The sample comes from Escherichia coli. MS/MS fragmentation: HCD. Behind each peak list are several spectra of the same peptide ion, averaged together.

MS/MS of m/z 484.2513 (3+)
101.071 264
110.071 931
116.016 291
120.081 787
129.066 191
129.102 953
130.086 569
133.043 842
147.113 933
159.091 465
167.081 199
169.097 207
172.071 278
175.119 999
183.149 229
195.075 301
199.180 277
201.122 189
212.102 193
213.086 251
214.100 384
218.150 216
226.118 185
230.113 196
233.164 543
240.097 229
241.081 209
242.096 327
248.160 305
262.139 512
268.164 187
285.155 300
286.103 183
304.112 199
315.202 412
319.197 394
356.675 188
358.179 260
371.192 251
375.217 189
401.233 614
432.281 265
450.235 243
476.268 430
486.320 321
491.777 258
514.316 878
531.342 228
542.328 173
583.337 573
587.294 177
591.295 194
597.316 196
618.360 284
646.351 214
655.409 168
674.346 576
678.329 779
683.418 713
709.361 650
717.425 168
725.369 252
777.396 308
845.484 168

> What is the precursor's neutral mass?
1449.732 Da, from (m/z − 1.00728) × 3.

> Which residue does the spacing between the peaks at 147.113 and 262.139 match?
They sit 115.026 apart, and that matches aspartate (D) (residue mass 115.027).

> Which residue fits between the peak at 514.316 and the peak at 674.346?
The gap comes to 160.030. The residue that fits is cysteine (C) with carbamidomethylation, residue mass 160.031.

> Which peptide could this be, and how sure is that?
  RIMLC(cam)VSDTIDK (very strong)

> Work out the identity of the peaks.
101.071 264 ?
110.071 931 ?
116.016 291 ?
120.081 787 ?
129.066 191 ?
129.102 953 y(1)-H2O
130.086 569 y(1)-NH3
133.043 842 imm C(cam)
147.113 933 y(1)
159.091 465 ?
167.081 199 ?
169.097 207 ?
172.071 278 ?
175.119 999 ?
183.149 229 ?
195.075 301 ?
199.180 277 ?
201.122 189 b(3)²⁺
212.102 193 ?
213.086 251 ?
214.100 384 ?
218.150 216 ?
226.118 185 ?
230.113 196 ?
233.164 543 ?
240.097 229 ?
241.081 209 ?
242.096 327 ?
248.160 305 ?
262.139 512 y(2)
268.164 187 ?
285.155 300 ?
286.103 183 SDT-H2O internal
304.112 199 SDT internal
315.202 412 ?
319.197 394 ?
356.675 188 ?
358.179 260 ?
371.192 251 ?
375.217 189 ?
401.233 614 b(3)
432.281 265 ?
450.235 243 ?
476.268 430 y(4)
486.320 321 a(4)
491.777 258 ?
514.316 878 b(4)
531.342 228 ?
542.328 173 ?
583.337 573 ?
587.294 177 ?
591.295 194 y(5)
597.316 196 ?
618.360 284 ?
646.351 214 a(5)
655.409 168 ?
674.346 576 b(5)
678.329 779 y(6)
683.418 713 ?
709.361 650 ?
717.425 168 ?
725.369 252 ?
777.396 308 y(7)
845.484 168 ?

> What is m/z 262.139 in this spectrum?
m/z 262.139 corresponds to y(2), i.e. the last 2 residues (DK), charge 1+.

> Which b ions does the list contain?
b3, b4 and b5.

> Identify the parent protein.
Low-affinity inorganic phosphate transporter PitA (pitA, P0AFJ7), residues 342 to 353.

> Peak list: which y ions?
y1, y2, y4, y5, y6 and y7.